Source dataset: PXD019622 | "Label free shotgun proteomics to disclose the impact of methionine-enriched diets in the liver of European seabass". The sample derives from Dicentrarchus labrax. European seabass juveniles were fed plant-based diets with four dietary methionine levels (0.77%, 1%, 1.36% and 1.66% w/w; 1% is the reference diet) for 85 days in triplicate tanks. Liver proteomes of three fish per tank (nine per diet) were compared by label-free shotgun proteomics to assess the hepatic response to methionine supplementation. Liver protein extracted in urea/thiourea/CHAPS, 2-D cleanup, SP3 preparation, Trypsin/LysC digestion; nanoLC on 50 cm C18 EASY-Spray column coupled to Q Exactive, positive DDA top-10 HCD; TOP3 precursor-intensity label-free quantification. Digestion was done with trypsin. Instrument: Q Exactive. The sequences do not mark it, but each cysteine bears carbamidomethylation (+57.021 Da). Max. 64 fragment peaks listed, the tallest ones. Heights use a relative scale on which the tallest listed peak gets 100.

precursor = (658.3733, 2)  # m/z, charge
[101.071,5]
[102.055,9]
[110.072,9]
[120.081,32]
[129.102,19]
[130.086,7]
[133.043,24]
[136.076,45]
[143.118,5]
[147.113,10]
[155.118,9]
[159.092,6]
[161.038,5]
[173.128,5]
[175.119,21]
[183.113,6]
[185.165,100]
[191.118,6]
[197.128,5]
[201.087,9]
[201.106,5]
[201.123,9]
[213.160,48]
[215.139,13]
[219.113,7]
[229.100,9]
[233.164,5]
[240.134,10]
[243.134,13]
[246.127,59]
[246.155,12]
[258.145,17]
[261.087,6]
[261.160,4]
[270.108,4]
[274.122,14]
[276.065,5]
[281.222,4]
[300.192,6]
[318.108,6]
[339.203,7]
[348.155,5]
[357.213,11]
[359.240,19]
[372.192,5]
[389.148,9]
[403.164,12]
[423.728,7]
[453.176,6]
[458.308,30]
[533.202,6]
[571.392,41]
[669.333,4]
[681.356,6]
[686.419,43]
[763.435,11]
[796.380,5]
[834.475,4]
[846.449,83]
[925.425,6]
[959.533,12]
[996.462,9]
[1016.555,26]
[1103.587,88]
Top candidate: VLSGLCDIVLAR
Confidence: 99%
Modifications: only the fixed ones
Error: -0.7 ppm
Explained intensity: 68%
Protein match: ornithine carbamoyltransferase (A0A8P4GFH9)
Position in protein: 104-115
Neutral mass: 1314.732 Da
Residues the ladder does not order: V1-L2
Peak identities:
- 133.043: imm(C(cam))
- 173.128: internal LS-CO
- 175.119: y1
- 183.113: internal LS-H2O
- 185.165: a2
- 201.123: internal LS
- 213.160: b2
- 240.134: internal LSG-H2O
- 246.127: internal LC-CO
- 246.155: y2
- 258.145: internal LSG
- 274.122: internal LC
- 276.065: internal CD
- 300.192: b3
- 339.203: b4-H2O
- 357.213: b4
- 359.240: y3
- 389.148: internal LCD
- 423.728: y7 2+
- 458.308: y4
- 571.392: y5
- 686.419: y6
- 846.449: y7
- 959.533: y8
- 1016.555: y9
- 1103.587: y10